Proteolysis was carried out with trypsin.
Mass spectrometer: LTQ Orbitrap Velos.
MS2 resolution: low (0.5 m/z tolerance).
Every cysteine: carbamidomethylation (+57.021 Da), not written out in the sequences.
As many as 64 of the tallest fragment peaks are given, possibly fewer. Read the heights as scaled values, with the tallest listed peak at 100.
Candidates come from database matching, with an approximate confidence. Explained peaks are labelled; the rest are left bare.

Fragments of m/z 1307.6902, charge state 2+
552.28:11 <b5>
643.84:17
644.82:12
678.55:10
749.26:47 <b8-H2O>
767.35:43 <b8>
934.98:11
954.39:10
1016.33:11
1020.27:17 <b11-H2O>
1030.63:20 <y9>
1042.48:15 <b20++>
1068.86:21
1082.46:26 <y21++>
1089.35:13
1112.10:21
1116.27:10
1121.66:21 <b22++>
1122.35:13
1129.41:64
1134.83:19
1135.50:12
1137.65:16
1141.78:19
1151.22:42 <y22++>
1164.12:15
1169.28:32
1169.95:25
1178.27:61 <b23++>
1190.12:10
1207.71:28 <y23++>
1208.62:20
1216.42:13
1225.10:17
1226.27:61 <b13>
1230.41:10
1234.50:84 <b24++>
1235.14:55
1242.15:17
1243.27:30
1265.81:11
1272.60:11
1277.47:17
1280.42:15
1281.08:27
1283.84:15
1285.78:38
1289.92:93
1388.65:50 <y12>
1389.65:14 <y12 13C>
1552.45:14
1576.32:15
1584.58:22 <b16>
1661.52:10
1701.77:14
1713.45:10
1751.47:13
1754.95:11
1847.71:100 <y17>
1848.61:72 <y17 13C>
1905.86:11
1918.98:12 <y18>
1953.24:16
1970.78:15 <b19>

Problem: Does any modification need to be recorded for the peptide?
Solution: None to report.

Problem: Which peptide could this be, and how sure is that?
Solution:
1) TVLHTGSAPSSSTPFNKEELSAILK (prob. 0.99)

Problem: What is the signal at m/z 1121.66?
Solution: m/z 1121.66 is due to b22++, that is, the first 22 residues (TVLHTGSAPSSSTPFNKEELSA), charge 2+.